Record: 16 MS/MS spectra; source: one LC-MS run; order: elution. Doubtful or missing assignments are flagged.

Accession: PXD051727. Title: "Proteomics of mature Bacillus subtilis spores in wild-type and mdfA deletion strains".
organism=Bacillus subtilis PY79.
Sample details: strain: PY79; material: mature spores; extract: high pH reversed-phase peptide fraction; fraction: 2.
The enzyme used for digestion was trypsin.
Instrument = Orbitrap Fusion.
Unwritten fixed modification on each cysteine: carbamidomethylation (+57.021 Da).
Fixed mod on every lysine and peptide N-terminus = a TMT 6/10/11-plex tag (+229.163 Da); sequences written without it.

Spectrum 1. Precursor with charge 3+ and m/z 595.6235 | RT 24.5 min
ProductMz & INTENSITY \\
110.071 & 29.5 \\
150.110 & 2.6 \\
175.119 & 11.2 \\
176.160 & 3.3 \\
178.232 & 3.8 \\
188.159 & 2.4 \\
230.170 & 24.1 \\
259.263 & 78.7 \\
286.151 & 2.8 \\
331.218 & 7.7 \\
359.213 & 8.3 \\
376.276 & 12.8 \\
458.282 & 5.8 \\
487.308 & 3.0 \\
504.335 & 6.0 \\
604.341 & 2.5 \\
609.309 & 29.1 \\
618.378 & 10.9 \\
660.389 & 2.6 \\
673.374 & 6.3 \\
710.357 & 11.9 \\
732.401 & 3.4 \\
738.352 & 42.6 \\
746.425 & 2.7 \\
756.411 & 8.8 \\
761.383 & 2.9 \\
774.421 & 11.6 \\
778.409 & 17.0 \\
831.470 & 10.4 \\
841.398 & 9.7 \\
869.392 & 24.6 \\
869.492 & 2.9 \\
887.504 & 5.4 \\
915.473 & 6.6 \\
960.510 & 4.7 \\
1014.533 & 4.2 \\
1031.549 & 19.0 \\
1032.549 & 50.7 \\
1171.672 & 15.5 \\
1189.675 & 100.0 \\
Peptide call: TYDEMHCNQK as its M+1 isotope [very strong]
Monoisotopic mass: 1782.8435 Da
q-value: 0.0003
Source protein: Stage V sporulation protein AD (spoVAD, P40869)
Fragment assignments:
376.28 y1
504.34 y2
618.38 y3
778.41 y4
915.47 y5
331.22 b1
609.31 b3
738.35 b4
869.39 b5
487.31 y2-17
761.38 y4-17
710.36 a4
841.40 a5
110.07 immonium H
230.17 whole tag

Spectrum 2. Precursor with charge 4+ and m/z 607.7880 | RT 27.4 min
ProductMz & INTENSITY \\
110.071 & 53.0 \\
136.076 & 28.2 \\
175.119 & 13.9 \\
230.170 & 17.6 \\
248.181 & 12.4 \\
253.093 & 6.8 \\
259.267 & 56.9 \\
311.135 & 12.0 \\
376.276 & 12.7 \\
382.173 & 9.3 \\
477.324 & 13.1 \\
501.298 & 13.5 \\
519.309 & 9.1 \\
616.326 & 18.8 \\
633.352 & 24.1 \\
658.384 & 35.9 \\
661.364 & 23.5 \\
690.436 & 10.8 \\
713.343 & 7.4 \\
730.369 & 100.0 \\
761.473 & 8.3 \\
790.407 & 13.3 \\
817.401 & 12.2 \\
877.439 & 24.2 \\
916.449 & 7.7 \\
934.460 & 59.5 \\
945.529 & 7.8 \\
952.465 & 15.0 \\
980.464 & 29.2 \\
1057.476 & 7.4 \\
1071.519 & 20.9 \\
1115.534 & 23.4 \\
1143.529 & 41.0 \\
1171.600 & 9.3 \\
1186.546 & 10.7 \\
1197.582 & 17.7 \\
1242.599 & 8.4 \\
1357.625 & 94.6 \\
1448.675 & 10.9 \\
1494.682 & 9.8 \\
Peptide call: RDN[+0.9840]NSYYVDHGSEGTNITR [moderate]; else RDNN[+0.9840]SYYVDHGSEGTNITR [very weak]
Source protein: Uncharacterized protein YqfX (yqfX, P54481)
Fragment assignments, assuming the first:
175.12 y1
661.36 y6
790.41 y7
877.44 y8
934.46 y9
1071.52 y10
1186.55 y11
1448.68 y13
501.30 b2
616.33 b3
730.37 b4
817.40 b5
980.46 b6
1143.53 b7
1242.60 b8
1357.63 b9
1494.68 b10
916.45 y9-18
713.34 b4-17
952.47 a6
1115.53 a7
253.09 int DH
110.07 immonium H
136.08 immonium Y
230.17 whole tag

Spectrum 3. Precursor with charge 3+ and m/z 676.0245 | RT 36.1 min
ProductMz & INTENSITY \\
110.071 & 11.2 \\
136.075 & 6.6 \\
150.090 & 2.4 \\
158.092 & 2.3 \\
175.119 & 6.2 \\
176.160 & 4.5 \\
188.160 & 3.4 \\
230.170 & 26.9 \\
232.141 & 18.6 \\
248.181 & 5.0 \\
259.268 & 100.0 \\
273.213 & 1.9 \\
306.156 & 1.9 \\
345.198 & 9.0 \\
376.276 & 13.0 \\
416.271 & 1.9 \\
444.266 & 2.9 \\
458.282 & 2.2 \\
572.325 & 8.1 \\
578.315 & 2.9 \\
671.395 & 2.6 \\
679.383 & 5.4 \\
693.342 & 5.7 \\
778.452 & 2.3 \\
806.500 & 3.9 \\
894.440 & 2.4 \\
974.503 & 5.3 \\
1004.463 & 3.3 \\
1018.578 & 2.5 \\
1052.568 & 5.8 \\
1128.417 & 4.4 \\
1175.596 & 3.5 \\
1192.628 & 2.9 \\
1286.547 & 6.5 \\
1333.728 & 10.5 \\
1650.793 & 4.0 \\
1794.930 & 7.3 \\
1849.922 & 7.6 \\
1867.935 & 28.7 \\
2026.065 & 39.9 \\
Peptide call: NYAN[+0.9840]GRDVQVSTDK [moderate]
Fragment assignments:
376.28 y1
679.38 y4
778.45 y5
1333.73 y10
578.32 b3
693.34 b4
1650.79 b13
1004.46 b7-17
2026.07 precursor
136.08 immonium Y
230.17 whole tag

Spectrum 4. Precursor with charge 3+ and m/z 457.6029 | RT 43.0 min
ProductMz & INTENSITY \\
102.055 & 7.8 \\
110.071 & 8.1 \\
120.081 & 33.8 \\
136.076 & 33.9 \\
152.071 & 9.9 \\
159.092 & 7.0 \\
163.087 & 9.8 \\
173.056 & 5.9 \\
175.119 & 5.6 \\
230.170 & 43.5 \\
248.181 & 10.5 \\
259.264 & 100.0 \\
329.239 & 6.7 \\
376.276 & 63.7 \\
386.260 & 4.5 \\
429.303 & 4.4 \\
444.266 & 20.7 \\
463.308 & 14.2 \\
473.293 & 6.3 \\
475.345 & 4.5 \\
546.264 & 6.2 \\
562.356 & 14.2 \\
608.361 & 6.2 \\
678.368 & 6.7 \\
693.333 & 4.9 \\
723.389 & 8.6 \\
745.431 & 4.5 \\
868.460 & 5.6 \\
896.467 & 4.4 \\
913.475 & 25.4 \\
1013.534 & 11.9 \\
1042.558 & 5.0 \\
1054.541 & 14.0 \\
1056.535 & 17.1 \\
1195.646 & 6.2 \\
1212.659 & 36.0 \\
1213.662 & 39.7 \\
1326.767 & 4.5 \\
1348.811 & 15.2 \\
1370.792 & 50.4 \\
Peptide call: VSTVEEVK plus a sodium ion in place of a proton (+21.982 Da), site not determined [weak]
Fragment assignments:
376.28 y1
475.35 y2
1042.56 y7
329.24 b1
745.43 b5
608.36 y3-18
1370.79 precursor
102.06 immonium E
230.17 whole tag

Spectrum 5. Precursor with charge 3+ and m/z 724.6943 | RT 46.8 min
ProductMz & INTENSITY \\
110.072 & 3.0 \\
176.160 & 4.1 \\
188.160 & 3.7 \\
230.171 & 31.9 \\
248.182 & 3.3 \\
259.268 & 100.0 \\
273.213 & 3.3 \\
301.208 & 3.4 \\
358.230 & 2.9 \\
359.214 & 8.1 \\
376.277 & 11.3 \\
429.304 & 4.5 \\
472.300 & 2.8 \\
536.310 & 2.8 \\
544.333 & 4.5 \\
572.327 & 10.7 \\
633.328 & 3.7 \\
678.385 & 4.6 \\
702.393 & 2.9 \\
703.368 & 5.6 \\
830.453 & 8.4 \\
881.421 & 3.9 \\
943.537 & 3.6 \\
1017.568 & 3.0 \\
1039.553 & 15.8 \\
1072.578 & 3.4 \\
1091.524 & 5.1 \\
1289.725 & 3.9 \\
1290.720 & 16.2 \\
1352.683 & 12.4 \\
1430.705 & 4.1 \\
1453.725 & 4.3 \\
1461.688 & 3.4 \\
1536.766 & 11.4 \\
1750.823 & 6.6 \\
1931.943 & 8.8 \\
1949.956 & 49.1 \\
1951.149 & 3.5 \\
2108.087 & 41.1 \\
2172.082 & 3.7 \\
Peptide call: AGVDM[+15.9949]TSPEPIEAACK with a sodium ion in place of a proton (+21.982 Da); the site is not settled [strong]
Source protein: Oligopeptidase PepF (pepF, O31605)
Fragment assignments:
376.28 y1
536.31 y2
678.39 y4
1017.57 y7
633.33 y9(2+)
1352.68 y10
1453.73 y11
301.21 b1
358.23 b2
572.33 b4
1536.77 y12-64
1091.52 b9-64
1430.71 b12-64
273.21 a1
429.30 a3
544.33 a4
703.37 precursor-64(3+)
2172.08 precursor
230.17 whole tag

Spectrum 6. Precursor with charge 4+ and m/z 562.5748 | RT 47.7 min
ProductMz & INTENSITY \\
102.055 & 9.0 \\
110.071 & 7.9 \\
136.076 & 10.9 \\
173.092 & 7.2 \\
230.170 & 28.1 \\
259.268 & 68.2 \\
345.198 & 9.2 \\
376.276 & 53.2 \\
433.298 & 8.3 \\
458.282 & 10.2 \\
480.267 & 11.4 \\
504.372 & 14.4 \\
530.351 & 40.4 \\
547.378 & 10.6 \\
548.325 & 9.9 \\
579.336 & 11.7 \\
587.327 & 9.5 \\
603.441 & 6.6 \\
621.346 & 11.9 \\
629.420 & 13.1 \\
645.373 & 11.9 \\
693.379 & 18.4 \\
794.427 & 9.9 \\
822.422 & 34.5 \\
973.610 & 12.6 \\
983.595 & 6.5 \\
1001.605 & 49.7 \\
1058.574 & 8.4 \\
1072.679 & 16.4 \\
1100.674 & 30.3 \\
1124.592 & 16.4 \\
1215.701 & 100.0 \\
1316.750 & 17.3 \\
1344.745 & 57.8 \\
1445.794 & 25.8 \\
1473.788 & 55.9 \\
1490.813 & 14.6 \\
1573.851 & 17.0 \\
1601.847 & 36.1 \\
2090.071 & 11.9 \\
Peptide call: N[+0.9840]LEEGKDSITEVPK [weak]
Fragment assignments:
376.28 y1
345.20 b1
458.28 b2
587.33 b3
1445.79 b9
102.06 immonium E
230.17 whole tag

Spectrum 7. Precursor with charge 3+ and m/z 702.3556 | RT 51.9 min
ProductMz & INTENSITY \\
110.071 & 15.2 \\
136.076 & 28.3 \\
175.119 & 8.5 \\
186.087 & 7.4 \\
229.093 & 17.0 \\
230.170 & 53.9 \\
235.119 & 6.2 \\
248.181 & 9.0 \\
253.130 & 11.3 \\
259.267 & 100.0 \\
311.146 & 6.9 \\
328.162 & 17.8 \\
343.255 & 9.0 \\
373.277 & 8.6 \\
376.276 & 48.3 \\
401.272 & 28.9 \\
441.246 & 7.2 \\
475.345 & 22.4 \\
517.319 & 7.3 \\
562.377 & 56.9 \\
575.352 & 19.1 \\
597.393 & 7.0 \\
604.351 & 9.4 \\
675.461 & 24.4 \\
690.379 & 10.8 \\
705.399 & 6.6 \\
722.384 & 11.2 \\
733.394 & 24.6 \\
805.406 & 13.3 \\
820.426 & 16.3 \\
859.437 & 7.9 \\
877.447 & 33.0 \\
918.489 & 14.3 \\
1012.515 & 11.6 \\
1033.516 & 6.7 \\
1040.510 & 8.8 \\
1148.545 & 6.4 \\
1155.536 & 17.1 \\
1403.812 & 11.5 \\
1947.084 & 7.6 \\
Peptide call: ISSSESGYDN[+0.9840]CISVK [weak]; else ISSSESGYDNCISVK as its M+1 isotope [very weak]
Source protein: D-3-phosphoglycerate dehydrogenase (serA, P35136)
Fragment assignments, assuming the first:
376.28 y1
475.35 y2
562.38 y3
675.46 y4
343.26 b1
517.32 b3
604.35 b4
733.39 b5
820.43 b6
877.45 b7
1040.51 b8
1155.54 b9
859.44 b7-18
705.40 a5
1012.52 a8
136.08 immonium Y
230.17 whole tag

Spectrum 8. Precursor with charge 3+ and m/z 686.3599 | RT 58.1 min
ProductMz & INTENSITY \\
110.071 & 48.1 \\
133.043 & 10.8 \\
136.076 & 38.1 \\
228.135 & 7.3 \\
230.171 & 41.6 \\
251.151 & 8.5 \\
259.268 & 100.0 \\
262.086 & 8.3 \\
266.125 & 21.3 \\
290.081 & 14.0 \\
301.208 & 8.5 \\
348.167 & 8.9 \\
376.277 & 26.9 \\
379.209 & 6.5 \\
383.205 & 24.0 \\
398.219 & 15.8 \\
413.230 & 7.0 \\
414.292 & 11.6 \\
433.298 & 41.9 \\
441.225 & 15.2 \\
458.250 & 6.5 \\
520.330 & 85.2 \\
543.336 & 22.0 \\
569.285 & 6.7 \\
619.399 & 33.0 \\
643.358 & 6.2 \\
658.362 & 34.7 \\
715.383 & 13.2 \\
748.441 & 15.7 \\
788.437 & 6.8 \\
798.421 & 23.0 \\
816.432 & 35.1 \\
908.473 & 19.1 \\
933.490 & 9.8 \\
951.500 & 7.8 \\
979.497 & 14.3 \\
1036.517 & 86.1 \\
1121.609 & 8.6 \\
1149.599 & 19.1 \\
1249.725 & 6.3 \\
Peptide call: AIEN[+0.9840]GTYGICEVSGK [very strong]
Monoisotopic mass: 2056.0553 Da
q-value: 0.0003
Source protein: Uncharacterized protein YteA (yteA, P42408)
Fragment assignments:
376.28 y1
433.30 y2
520.33 y3
619.40 y4
748.44 y5
908.47 y6
301.21 b1
414.29 b2
543.34 b3
658.36 b4
715.38 b5
816.43 b6
979.50 b7
1036.52 b8
1149.60 b9
798.42 b6-18
788.44 a6
951.50 a7
1121.61 a9
262.09 int CE-28
290.08 int CE
133.04 immonium C(cam)
136.08 immonium Y
230.17 whole tag

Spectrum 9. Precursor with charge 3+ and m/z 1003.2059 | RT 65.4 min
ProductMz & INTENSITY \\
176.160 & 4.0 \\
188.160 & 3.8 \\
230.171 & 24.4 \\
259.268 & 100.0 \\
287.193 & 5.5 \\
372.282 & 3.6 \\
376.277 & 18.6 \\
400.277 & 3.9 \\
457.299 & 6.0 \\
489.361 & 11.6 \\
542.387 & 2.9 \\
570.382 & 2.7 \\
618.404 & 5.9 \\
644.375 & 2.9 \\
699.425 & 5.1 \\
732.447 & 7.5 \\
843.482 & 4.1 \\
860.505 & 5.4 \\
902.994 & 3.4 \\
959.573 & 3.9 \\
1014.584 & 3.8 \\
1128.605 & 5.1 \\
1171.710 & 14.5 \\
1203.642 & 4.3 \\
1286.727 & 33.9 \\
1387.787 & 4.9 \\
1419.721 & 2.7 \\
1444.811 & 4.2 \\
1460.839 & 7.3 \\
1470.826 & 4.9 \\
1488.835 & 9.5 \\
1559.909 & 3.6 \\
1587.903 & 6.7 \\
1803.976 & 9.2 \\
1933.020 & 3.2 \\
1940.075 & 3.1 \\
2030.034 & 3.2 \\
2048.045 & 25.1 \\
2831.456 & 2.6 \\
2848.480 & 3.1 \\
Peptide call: GLGIEKDDTTVTDEDVQNELK as its M+1 isotope [strong]
Monoisotopic mass: 3005.6013 Da
Source protein: Trigger factor (tig, P80698)
Fragment assignments:
376.28 y1
489.36 y2
618.40 y3
732.45 y4
860.51 y5
959.57 y6
1203.64 y8
1419.72 y10
287.19 b1
400.28 b2
457.30 b3
570.38 b4
699.43 b5
1171.71 b7
1286.73 b8
1387.79 b9
1488.84 b10
1587.90 b11
1803.98 b13
1933.02 b14
2048.05 b15
843.48 y5-17
1470.83 b10-18
2030.03 b15-18
372.28 a2
542.39 a4
1460.84 a10
1559.91 a11
230.17 whole tag

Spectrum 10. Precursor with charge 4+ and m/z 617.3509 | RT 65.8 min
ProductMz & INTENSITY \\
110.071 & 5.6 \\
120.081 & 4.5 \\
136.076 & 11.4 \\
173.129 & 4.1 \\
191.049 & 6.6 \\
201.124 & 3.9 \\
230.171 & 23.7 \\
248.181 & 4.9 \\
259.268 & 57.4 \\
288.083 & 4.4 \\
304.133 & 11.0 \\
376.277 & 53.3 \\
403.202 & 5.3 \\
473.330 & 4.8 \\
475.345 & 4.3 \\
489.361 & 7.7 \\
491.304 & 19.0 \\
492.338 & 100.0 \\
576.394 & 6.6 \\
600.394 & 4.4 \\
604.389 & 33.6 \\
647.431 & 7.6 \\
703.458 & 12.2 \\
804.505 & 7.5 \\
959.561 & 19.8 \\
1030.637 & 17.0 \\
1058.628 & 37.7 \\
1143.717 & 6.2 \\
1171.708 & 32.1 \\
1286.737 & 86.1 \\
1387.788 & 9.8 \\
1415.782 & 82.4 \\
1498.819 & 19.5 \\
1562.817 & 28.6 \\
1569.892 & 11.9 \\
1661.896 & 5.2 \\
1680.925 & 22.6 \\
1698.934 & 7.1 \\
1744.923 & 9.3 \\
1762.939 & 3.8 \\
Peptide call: EKENVIDEM[+15.9949]VTVLDK as its M+1 isotope [very strong]
Monoisotopic mass: 2464.3703 Da
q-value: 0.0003
Source protein: PTS system fructose-specific EIIABC component (fruA, P71012)
Fragment assignments:
376.28 y1
491.30 y2
604.39 y3
703.46 y4
804.51 y5
959.56 b4
1058.63 b5
1171.71 b6
1286.74 b7
1415.78 b8
1562.82 b9
1661.90 b10
1762.94 b11
1498.82 b9-64
1698.93 b11-64
1744.92 b11-18
1030.64 a5
1143.72 a6
1387.79 a8
173.13 int VT-28
201.12 int VT
230.17 whole tag

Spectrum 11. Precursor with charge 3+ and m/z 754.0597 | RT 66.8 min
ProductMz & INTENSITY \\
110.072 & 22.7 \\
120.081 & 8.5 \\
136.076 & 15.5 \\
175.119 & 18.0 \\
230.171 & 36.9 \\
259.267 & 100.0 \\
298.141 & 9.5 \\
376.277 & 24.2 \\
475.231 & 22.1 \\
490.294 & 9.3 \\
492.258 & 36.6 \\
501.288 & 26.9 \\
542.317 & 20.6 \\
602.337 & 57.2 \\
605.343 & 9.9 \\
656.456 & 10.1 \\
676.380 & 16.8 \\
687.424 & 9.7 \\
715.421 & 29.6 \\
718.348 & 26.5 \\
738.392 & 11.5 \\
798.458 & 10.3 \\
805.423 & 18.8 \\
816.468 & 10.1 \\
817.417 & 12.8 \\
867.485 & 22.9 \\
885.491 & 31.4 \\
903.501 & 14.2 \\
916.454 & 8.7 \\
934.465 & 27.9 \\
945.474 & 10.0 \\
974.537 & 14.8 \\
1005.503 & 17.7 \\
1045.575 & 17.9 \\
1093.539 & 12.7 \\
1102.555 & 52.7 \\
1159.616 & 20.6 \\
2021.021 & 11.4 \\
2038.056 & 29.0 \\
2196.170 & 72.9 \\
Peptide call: TEEEVQNVM[+15.9949]AILDRNPR as its M+1 isotope [strong]
Monoisotopic mass: 2258.1528 Da
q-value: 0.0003
Source protein: Alanine racemase 1 (alr1, P10725)
Fragment assignments:
175.12 y1
542.32 y4
718.35 b4
817.42 b5
945.47 b6
230.17 whole tag

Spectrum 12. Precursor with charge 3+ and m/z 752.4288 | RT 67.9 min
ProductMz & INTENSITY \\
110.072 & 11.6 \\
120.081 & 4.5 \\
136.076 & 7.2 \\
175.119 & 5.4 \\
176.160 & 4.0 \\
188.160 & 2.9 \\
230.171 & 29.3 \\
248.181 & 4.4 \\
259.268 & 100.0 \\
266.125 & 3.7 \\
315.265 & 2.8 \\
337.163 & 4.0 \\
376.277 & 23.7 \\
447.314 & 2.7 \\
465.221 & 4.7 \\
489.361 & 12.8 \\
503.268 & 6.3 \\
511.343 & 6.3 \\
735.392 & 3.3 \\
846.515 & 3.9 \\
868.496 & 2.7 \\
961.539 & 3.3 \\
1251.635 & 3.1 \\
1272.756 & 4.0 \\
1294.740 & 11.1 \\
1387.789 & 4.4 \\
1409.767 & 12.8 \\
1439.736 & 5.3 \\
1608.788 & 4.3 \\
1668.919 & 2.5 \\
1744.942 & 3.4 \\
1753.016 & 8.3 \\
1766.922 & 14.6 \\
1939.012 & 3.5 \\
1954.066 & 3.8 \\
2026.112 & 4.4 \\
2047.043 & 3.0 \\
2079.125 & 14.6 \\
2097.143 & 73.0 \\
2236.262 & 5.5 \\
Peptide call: ASDVVKVDDELDLK, carrying a sodium ion in place of a proton (+21.982 Da) at an undetermined site [weak]
Fragment assignments:
376.28 y1
489.36 y2
846.52 y5
1753.02 y11
503.27 b3
1272.76 b8
1409.77 b9
1766.92 b12
868.50 y11-17(2+)
230.17 whole tag

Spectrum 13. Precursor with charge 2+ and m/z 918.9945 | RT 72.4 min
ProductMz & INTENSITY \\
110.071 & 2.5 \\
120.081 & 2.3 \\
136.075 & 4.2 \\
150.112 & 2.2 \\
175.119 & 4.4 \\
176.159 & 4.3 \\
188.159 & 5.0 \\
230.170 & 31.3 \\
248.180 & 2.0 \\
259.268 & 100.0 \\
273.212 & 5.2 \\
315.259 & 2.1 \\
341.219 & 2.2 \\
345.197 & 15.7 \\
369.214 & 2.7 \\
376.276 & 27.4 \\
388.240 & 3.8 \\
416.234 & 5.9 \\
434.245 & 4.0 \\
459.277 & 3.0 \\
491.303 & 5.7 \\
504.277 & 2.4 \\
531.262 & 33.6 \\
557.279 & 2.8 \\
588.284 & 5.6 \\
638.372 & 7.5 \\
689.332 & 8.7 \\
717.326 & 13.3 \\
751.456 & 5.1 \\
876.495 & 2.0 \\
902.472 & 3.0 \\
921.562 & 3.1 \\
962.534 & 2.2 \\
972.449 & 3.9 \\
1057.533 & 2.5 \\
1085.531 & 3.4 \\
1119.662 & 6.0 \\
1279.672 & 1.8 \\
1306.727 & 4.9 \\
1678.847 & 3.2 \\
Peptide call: DAN[+0.9840]GEPTGLLFDK as its M+1 isotope [strong]
Monoisotopic mass: 1834.9718 Da
Source protein: Putative amidohydrolase YtcJ (ytcJ, O34355)
Fragment assignments:
376.28 y1
491.30 y2
638.37 y3
751.46 y4
921.56 y6
1119.66 y8
345.20 b1
416.23 b2
531.26 b3
588.28 b4
717.33 b5
972.45 b8
1085.53 b9
388.24 a2
689.33 a5
1057.53 a9
369.21 int PTGL
120.08 immonium F
230.17 whole tag

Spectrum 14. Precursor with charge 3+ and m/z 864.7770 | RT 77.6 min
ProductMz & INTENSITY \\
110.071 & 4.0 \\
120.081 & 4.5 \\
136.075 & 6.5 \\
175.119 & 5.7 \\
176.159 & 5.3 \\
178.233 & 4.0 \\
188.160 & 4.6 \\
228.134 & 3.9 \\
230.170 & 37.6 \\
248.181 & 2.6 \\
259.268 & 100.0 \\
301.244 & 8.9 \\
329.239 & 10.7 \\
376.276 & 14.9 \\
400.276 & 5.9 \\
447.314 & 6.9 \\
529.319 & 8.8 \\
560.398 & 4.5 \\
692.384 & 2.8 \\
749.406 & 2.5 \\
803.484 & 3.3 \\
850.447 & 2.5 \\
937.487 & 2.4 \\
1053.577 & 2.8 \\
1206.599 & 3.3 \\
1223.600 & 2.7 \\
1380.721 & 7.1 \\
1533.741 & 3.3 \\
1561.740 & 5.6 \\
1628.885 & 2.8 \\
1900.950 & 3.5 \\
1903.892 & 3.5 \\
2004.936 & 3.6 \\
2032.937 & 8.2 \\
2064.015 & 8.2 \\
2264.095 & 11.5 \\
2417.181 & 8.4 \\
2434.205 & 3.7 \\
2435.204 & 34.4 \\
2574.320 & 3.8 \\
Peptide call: VAEYGTSFGAPTEVENELAK + a sodium ion in place of a proton (+21.982 Da) (site open) [strong]
Source protein: Glutamate-1-semialdehyde 2,1-aminomutase (hemL, P30949)
Fragment assignments:
376.28 y1
447.31 y2
560.40 y3
803.48 y5
1380.72 y10
1900.95 y16
2064.02 y17
2264.10 y19
329.24 b1
400.28 b2
529.32 b3
692.38 b4
749.41 b5
850.45 b6
937.49 b7
1561.74 b13
1903.89 b16
2032.94 b17
301.24 a1
1533.74 a13
2004.94 a17
120.08 immonium F
136.08 immonium Y
230.17 whole tag

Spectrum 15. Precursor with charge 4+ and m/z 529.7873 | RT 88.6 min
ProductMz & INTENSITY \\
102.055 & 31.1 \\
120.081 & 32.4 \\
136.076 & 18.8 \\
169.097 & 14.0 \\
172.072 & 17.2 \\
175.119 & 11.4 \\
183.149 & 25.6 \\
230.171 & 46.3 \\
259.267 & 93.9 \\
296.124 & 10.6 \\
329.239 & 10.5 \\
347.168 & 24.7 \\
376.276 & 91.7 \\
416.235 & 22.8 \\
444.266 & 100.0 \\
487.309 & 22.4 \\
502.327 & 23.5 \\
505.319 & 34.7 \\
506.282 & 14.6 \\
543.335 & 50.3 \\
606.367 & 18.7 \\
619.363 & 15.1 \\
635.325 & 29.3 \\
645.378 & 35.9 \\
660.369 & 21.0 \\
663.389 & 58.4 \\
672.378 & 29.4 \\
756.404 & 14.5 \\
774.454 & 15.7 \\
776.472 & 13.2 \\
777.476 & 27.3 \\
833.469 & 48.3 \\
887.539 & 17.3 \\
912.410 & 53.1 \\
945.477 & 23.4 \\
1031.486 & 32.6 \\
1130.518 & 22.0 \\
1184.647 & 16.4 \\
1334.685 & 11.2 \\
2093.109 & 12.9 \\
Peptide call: VDVESEFAPIIGTEK and an aluminium ion in place of three protons (+23.958 Da), position not fixed by the fragments [strong]
Source protein: Stage IV sporulation protein A (spoIVA, P35149)
Fragment assignments:
376.28 y1
505.32 y2
606.37 y3
663.39 y4
776.47 y5
329.24 b1
444.27 b2
543.34 b3
672.38 b4
912.41 b6
1130.52 b8
487.31 y2-18
645.38 y4-18
169.10 int AP
102.06 immonium E
120.08 immonium F
230.17 whole tag

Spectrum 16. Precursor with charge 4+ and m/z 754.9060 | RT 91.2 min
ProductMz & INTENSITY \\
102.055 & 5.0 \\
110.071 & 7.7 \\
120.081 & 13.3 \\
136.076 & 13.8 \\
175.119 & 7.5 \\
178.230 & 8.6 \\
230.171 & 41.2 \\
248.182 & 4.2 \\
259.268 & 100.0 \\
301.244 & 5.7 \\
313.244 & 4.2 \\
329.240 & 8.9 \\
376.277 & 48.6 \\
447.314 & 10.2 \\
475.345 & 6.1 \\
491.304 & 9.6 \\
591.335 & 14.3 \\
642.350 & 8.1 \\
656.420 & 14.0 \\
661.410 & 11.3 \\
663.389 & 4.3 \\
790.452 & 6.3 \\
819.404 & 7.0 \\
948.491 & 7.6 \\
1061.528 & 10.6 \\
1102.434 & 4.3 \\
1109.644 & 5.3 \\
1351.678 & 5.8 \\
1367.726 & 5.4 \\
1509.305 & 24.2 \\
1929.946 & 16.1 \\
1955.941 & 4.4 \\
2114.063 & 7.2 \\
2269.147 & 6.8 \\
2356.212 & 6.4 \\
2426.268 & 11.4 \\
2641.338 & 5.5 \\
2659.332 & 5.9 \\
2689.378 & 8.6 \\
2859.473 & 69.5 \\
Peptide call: VFDVEEAGKTDEEIALEGIDK plus a sodium ion in place of a proton (+21.982 Da), site not determined [strong]
Source protein: Probable NADH-dependent butanol dehydrogenase 1 (yugJ, O05239)
Fragment assignments:
376.28 y1
491.30 y2
661.41 y4
790.45 y5
1367.73 y10
2426.27 y18
329.24 b1
591.34 b3
948.49 b6
1929.95 b13
2114.06 b15
2356.21 b17
2641.34 b20
301.24 a1
102.06 immonium E
120.08 immonium F
230.17 whole tag